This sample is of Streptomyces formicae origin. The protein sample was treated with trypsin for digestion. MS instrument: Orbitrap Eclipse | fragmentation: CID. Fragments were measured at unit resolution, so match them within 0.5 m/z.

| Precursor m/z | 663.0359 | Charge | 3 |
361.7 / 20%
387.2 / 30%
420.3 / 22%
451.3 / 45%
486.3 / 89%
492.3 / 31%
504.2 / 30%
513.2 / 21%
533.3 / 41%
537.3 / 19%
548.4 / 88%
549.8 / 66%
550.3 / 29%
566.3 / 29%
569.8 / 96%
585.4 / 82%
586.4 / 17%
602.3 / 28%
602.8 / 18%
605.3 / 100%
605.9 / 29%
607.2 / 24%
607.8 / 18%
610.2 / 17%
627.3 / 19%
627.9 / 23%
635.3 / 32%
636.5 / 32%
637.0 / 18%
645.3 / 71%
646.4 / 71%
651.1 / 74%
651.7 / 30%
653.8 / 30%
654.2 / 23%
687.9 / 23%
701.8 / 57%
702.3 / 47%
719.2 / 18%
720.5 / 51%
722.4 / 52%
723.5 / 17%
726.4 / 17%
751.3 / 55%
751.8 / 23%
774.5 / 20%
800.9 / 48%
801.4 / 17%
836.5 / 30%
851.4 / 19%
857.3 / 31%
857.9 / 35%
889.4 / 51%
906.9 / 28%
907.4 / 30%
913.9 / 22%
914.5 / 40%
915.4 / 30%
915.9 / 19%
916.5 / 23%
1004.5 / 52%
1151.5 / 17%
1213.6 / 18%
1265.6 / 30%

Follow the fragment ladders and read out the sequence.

The precursor ion (m/z 663.0359, charge 3+) has a neutral mass of 1986.086 Da.

y series, read from the C-terminus, beginning at water plus a proton (19.018):
y ion 387.2: +368.2 = a stretch that the mass alone does not identify
y ion 486.3: +99.1 = V
y ion 585.4: +99.1 = V
y ion 722.4: +137.0 = H
y ion 836.5: +114.1 = N
y ion 1213.6: +377.1 = a stretch that the mass alone does not identify
What is left from the last y ion to MH+: 773.5 = a stretch that the mass alone does not identify

b ions, from the N-terminus, starting at a proton (1.007):
b1 420.3: +419.3 = D with the terminal +304.21
b2 533.3: +113.0 = L/I
b3 646.4: +113.1 = L/I
b4 774.5: +128.1 = Q
b5 889.4: +114.9 = D
b6 1004.5: +115.1 = D
b7 1151.5: +147.0 = F
b8 1265.6: +114.1 = N

The steps fix [TMTpro]-DLLQDDFNHVV(368.2 Da), where a mass stands for residues that they leave open. Any L could be I.

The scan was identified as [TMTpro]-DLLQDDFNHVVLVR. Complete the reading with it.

Gap 368.2 -> LVR (368.254)
Its calculated mass is 1986.086 Da, and the precursor gives 1986.086.

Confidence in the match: 99%
Fragment ions:
387.2: y3
486.3: y4
585.4: y5
722.4: y6
361.7: y6++
836.5: y7
492.3: y8++
549.8: y9++
1213.6: y10
607.2: y10++
420.3: b1
533.3: b2
646.4: b3
774.5: b4
889.4: b5
1004.5: b6
1151.5: b7
1265.6: b8
701.8: b9++
751.3: b10++
800.9: b11++
857.9: b12++
907.4: b13++
586.4: y5 isotope
723.5: y6 isotope